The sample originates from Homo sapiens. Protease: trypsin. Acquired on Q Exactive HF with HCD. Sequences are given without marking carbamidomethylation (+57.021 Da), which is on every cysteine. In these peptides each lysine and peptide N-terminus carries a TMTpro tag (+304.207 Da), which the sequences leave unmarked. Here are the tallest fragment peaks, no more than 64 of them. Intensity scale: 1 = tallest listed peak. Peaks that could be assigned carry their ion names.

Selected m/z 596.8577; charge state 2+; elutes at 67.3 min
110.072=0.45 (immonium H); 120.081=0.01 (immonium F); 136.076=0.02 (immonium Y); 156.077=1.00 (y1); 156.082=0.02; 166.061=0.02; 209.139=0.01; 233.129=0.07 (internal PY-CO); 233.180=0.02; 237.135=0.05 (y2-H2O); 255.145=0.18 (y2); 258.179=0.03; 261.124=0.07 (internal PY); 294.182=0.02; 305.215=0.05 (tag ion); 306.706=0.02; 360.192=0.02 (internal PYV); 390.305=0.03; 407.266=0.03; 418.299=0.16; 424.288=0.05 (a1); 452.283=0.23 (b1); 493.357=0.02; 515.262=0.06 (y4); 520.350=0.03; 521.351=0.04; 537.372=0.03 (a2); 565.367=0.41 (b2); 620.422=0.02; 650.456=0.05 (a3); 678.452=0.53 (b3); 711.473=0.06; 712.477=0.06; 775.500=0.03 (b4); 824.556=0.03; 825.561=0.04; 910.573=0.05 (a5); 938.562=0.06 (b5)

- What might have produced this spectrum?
  FLLPYVH
Confidence in the match: 0.98
Close rivals: n/a

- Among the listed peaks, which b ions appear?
  b1, b2, b3, b4 and b5.

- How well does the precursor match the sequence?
  Calculated m/z 596.8561 implies an error of +2.7 ppm.